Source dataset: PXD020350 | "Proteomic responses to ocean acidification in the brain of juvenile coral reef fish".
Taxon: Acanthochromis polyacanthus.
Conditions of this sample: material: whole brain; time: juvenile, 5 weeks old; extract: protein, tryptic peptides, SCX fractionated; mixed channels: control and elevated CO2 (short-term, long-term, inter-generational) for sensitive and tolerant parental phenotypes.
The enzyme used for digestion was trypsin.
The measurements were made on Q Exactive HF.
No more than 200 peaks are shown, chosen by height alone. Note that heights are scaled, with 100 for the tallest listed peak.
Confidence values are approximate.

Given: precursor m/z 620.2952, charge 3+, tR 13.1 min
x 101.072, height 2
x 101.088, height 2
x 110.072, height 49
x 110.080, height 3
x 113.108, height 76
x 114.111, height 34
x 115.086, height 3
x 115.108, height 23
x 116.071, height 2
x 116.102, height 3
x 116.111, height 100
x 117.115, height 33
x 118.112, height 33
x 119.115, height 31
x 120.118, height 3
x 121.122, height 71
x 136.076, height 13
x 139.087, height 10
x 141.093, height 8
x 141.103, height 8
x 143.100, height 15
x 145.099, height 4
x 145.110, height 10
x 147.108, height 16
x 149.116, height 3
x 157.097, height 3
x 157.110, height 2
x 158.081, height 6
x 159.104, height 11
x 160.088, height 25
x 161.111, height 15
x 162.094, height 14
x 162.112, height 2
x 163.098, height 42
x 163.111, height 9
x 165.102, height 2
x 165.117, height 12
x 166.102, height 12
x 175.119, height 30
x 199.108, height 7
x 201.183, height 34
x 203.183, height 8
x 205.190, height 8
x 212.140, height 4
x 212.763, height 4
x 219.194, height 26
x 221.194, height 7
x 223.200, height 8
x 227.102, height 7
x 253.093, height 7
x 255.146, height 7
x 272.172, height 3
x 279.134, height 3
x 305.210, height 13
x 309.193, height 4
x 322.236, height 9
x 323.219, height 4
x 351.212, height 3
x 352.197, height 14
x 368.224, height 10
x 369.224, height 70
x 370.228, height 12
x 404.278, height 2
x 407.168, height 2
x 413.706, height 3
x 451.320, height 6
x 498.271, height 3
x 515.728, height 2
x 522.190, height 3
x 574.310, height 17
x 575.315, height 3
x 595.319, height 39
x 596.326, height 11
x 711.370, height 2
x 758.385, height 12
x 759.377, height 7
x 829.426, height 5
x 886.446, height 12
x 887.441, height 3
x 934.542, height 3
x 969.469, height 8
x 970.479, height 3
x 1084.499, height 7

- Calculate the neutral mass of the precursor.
  A neutral mass of 1857.864 Da follows from (m/z − 1.00728) × 3.

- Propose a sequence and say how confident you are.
    [+304.2054]-PGDHDM[+15.9949]GAYPEPPR, probability 0.99

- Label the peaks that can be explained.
    110.072 Imm-H
  113.108 reporter ion
  114.111 reporter ion
  115.108 reporter ion
  116.102 reporter ion
  116.111 reporter ion
  117.115 reporter ion
  118.112 reporter ion
  119.115 reporter ion
  120.118 reporter ion
  121.122 reporter ion
  136.076 Imm-Y
  157.110 y1-H2O
  175.119 y1
  255.146 y2-NH3
  272.172 y2
  305.210 whole tag
  351.212 y3-H2O
  352.197 y3-NH3
  369.224 y3
  370.228 y3 isotope
  413.706 b5²⁺
  498.271 y4
  515.728 b7²⁺
  574.310 b3
  575.315 b3 isotope
  595.319 y5
  596.326 y5 isotope
  711.370 b4
  758.385 y6
  829.426 y7
  886.446 y8
  887.441 y8 isotope
  1084.499 y10-CH4SO

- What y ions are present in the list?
  y1, y2, y3, y4, y5, y6, y7 and y8.

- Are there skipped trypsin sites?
  Zero missed sites.

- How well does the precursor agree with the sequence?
  Calculation gives m/z 620.2947, hence an error of +0.8 ppm.